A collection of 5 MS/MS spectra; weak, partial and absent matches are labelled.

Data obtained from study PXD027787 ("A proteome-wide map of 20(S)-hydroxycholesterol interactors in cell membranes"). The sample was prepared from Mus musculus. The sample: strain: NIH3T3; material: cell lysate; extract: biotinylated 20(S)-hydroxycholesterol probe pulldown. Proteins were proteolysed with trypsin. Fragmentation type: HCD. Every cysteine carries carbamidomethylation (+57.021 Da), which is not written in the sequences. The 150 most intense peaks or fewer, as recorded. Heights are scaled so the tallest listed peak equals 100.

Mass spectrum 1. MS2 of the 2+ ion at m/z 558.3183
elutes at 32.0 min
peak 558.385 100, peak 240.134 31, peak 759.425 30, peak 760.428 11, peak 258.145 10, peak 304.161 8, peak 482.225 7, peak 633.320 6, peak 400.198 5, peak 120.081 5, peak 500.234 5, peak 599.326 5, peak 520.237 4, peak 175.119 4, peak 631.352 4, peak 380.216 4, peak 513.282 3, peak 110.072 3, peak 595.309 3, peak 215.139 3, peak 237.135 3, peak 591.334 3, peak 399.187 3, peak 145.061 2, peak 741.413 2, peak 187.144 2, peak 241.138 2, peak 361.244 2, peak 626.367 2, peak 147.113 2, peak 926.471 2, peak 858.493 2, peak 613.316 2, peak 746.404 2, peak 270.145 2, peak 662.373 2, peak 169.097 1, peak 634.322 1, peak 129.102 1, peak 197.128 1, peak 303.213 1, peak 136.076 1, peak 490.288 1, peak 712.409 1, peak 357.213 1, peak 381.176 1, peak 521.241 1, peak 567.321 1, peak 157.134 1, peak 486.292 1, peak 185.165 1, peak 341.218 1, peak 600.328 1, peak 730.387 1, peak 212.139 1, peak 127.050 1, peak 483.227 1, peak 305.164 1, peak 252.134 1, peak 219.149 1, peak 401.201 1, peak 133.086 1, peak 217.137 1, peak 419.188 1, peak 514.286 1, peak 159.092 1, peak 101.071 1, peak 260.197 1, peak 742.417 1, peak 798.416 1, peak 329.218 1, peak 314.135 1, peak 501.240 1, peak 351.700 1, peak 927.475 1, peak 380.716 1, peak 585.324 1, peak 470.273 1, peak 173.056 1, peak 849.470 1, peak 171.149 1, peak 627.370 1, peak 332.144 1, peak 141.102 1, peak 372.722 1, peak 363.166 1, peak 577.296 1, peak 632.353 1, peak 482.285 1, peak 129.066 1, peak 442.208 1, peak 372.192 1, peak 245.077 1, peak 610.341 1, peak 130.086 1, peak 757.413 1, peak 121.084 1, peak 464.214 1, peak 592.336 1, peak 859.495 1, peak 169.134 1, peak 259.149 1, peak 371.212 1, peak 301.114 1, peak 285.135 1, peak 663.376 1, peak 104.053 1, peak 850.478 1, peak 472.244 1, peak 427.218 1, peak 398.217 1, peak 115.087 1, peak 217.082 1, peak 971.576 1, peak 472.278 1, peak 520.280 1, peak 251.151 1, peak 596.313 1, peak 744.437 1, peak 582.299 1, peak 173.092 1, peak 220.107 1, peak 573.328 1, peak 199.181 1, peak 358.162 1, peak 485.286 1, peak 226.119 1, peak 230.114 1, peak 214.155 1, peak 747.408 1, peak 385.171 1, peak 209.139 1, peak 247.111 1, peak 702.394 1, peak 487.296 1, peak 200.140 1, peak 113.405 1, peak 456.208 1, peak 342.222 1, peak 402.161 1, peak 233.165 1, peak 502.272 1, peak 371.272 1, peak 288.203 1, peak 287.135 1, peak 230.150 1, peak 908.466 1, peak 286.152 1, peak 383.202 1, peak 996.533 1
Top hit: (+43.01)-TLVPATETIK [very likely]
Cleavages seen: 9 of 9 | Neutral mass: 1114.622 Da
Ions assigned: 129.102 [y1-H2O] | 130.086 [y1-NH3] | 141.102 [int. PA-CO] | 145.061 [b1] | 147.113 [y1] | 169.097 [int. PA] | 169.134 [int. VP-CO] | 173.092 [int. AT] | 187.144 [int. TI-CO] | 197.128 [int. VP] | 215.139 [int. TI] | 230.150 [a2] | 240.134 [b2-H2O] | 241.138 [b2-H2O isotope] | 252.134 [int. PAT-H2O] | 258.145 [b2] | 259.149 [b2 isotope] | 260.197 [y2] | 270.145 [int. PAT] | 314.135 [int. TET-H2O] | 329.218 [a3] | 332.144 [int. TET] | 357.213 [b3] | 361.244 [y3] | 371.212 [y7-H2O 2+] | 380.216 [y7 2+] | 380.716 [y7 2+ isotope] | 399.187 [int. PATE] | 472.278 [y4-H2O] | 486.292 [y9 2+] | 490.288 [y4] | 500.234 [int. PATET] | 501.240 [int. PATET isotope] | 573.328 [y5-H2O] | 591.334 [y5] | 592.336 [y5 isotope] | 613.316 [int. PATETI] | 662.373 [y6] | 663.376 [y6 isotope] | 741.413 [y7-H2O] | 742.417 [y7-H2O isotope] | 759.425 [y7] | 760.428 [y7 isotope] | 858.493 [y8] | 859.495 [y8 isotope] | 971.576 [y9]

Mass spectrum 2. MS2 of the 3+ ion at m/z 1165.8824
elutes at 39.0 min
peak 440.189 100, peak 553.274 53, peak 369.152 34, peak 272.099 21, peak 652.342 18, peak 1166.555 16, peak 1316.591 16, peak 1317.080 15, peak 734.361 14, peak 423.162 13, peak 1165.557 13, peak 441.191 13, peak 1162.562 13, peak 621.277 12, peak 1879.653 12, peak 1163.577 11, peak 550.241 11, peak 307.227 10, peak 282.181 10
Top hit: (+43.01)-NNPAIVVIGNNGQINYDHQNDGATQALASCQR [toss-up]
Neutral mass: 3494.625 Da
Ions assigned: 272.099 [b2] | 282.181 [int. PAI] | 369.152 [b3] | 423.162 [b4-NH3] | 440.189 [b4] | 441.191 [b4 isotope] | 550.241 [y4] | 553.274 [b5] | 621.277 [y5] | 652.342 [b6] | 734.361 [y6] | 1162.562 [y11] | 1316.591 [y24 2+]

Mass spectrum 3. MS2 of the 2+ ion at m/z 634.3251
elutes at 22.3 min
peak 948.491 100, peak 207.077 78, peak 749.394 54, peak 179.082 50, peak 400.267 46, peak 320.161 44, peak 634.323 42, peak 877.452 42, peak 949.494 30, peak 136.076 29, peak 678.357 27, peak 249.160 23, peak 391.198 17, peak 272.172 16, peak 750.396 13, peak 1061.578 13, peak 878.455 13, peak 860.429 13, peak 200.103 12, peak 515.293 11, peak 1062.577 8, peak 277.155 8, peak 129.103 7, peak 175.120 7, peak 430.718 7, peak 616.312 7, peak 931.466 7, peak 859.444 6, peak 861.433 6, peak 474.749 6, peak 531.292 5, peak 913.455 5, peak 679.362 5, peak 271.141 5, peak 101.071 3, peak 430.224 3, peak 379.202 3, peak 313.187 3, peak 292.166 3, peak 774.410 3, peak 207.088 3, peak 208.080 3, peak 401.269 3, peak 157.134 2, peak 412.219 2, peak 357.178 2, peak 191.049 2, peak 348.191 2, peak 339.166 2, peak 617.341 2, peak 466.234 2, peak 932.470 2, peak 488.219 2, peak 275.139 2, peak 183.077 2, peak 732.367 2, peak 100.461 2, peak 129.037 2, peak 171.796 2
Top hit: (+43.01)-YIAQAYDKPR [very likely]
Cleavages seen: 9 of 9 | Neutral mass: 1266.636 Da
Ions assigned: 101.071 [Q immonium] | 136.076 [Y immonium] | 175.120 [y1] | 179.082 [a1] | 200.103 [int. AQ] | 207.077 [b1] | 208.080 [b1 isotope] | 271.141 [int. AQA] | 272.172 [y2] | 292.166 [a2] | 313.187 [int. IAQ] | 320.161 [b2] | 391.198 [b3] | 400.267 [y3] | 401.269 [y3 isotope] | 430.224 [y7-H2O 2+] | 430.718 [y7-NH3 2+] | 466.234 [y8-NH3 2+] | 474.749 [y8 2+] | 515.293 [y4] | 531.292 [y9 2+] | 634.323 [precursor 2+] | 678.357 [y5] | 679.362 [y5 isotope] | 732.367 [y6-NH3] | 749.394 [y6] | 750.396 [y6 isotope] | 859.444 [y7-H2O] | 860.429 [y7-NH3] | 861.433 [y7-NH3 isotope] | 877.452 [y7] | 878.455 [y7 isotope] | 931.466 [y8-NH3] | 932.470 [y8-NH3 isotope] | 948.491 [y8] | 949.494 [y8 isotope] | 1061.578 [y9] | 1062.577 [y9 isotope]

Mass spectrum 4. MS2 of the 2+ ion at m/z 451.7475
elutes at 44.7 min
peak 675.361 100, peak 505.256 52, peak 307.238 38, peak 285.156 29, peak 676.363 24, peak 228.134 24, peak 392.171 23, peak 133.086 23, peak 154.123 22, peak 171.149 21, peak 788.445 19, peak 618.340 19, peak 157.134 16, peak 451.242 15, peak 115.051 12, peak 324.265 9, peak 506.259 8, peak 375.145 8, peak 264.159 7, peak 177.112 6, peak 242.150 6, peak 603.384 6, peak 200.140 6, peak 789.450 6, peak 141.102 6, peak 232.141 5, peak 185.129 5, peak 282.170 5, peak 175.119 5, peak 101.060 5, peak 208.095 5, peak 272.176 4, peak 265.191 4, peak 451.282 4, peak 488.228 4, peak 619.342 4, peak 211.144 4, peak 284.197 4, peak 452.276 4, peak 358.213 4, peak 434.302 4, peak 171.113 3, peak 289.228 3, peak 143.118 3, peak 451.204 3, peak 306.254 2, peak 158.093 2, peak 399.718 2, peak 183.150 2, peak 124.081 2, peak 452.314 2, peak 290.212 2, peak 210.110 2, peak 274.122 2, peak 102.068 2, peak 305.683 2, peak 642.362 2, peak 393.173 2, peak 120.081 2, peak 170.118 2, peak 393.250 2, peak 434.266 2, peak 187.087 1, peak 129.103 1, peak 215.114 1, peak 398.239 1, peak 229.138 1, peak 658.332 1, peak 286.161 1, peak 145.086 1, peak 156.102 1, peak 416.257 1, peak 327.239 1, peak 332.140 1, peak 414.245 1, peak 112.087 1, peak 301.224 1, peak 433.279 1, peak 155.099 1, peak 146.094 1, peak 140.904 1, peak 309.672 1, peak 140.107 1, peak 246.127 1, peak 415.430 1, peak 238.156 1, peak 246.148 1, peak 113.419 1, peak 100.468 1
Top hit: (+43.01)-ALGLLCGR [very likely]
Cleavages seen: 7 of 7 | Neutral mass: 901.480 Da
Ions assigned: 112.087 [R-NH3 immonium] | 115.051 [b1] | 143.118 [int. LG-CO] | 158.093 [y1-NH3] | 171.113 [int. LG] | 175.119 [y1] | 200.140 [a2] | 215.114 [y2-NH3] | 228.134 [b2] | 229.138 [b2 isotope] | 232.141 [y2] | 246.127 [int. LC-CO] | 274.122 [int. LC] | 284.197 [int. LGL] | 285.156 [b3] | 286.161 [b3 isotope] | 309.672 [y5 2+] | 375.145 [y3-NH3] | 392.171 [y3] | 393.173 [y3 isotope] | 398.239 [b4] | 488.228 [y4-NH3] | 505.256 [y4] | 506.259 [y4 isotope] | 618.340 [y5] | 619.342 [y5 isotope] | 658.332 [y6-NH3] | 675.361 [y6] | 676.363 [y6 isotope] | 788.445 [y7] | 789.450 [y7 isotope]

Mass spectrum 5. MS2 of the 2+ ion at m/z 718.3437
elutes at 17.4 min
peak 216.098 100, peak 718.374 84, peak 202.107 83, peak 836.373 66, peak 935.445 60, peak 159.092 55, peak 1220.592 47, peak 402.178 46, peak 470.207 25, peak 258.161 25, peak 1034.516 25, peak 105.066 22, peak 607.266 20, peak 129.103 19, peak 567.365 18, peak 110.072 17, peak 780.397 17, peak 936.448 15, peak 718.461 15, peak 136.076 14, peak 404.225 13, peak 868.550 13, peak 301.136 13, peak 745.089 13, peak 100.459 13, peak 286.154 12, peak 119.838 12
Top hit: SQWVVSAAHCYK [near certain]
Cleavages seen: 6 of 11 | Neutral mass: 1434.673 Da | Peptide ends: one end was not made by the enzyme
Ions assigned: 110.072 [H immonium] | 129.103 [y1-H2O] | 136.076 [Y immonium] | 159.092 [W immonium] | 216.098 [b2] | 258.161 [int. WV-CO] | 286.154 [int. WV] | 402.178 [b3] | 470.207 [y3] | 607.266 [y4] | 836.373 [y7] | 935.445 [y8] | 936.448 [y8 isotope] | 1034.516 [y9] | 1220.592 [y10]